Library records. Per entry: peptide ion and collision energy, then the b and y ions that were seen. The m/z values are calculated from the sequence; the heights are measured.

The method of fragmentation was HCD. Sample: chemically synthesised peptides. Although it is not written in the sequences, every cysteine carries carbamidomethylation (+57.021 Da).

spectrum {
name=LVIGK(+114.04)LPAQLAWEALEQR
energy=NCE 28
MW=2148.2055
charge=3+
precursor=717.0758
m/z;INTENSITY;Annotation
175.119;100;y1
213.160;930;b2
303.178;190;y2
326.244;90;b3
383.265;40;b4
432.220;330;y3
466.235;150;y7(2+)
501.754;20;y8(2+)
517.821;100;b9(2+)
545.304;400;y4
574.364;60;b10(2+)
609.882;60;b11(2+)
616.341;810;y5
625.403;170;b5
702.922;40;b12(2+)
706.370;150;y12(2+)
738.487;250;b6
745.384;830;y6
762.912;130;y13(2+)
767.443;30;b13(2+)
802.962;30;b14(2+)
883.981;40;y14(2+)
906.577;60;b8
912.492;230;y15(2+)
931.463;1000;y7
969.034;480;y16(2+)
1002.500;540;y8
1018.568;40;y17(2+)
1034.636;180;b9
1115.584;220;y9
1147.720;60;b10
1218.757;190;b11
1243.643;30;y10
1411.733;370;y12
1524.817;60;y13
}

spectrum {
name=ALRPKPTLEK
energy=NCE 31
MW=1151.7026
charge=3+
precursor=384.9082
m/z;INTENSITY;Annotation
147.113;540;y1
185.128;110;b2
276.155;340;y2
283.692;30;b5(2+)
294.174;580;y5(2+)
332.219;150;b6(2+)
341.230;690;b3
382.742;60;b7(2+)
389.239;290;y3
406.747;40;y7(2+)
438.282;60;b4
439.285;60;b8(2+)
484.798;140;y8(2+)
490.287;510;y4
503.806;60;b9(2+)
541.340;180;y9(2+)
566.377;1000;b5
587.340;490;y5
764.478;40;b7
812.488;40;y7
}

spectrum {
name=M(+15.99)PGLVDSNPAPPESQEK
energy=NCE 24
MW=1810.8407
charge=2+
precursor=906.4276
m/z;INTENSITY;Annotation
245.095;73;b2
276.155;24;y2
302.117;24;b3
415.201;146;b4
491.246;98;y4
514.269;146;b5
629.296;73;b6
716.328;49;b7
717.341;73;y6
784.384;49;y15(2+)
814.394;1000;y7
830.371;146;b8
832.910;73;y16(2+)
885.431;49;y8
982.484;488;y9
998.461;317;b10
1096.527;73;y10
1183.559;122;y11
1298.586;219;y12
1397.654;146;y13
1510.738;24;y14
1567.760;24;y15
}

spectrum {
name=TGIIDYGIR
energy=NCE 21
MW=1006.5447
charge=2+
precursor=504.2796
m/z;INTENSITY;Annotation
159.076;120;b2
175.119;30;y1
272.160;540;b3
288.203;10;y2
345.224;90;y3
368.703;40;y6(2+)
385.245;110;b4
425.245;190;y7(2+)
453.756;20;y8(2+)
500.271;70;b5
508.288;190;y4
623.315;610;y5
663.335;20;b6
736.399;1000;y6
849.483;100;y7
906.504;60;y8
}

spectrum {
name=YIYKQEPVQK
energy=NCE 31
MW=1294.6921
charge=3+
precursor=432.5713
m/z;INTENSITY;Annotation
147.113;770;y1
236.150;100;y4(2+)
275.171;290;y2
277.155;240;b2
374.240;150;y3
413.211;20;b6(2+)
428.748;610;y7(2+)
440.218;40;b3
471.293;1000;y4
510.280;880;y8(2+)
566.822;250;y9(2+)
575.301;40;b9(2+)
600.335;190;y5
696.372;40;b5
728.394;600;y6
825.414;30;b6
856.489;230;y7
1019.552;50;y8
}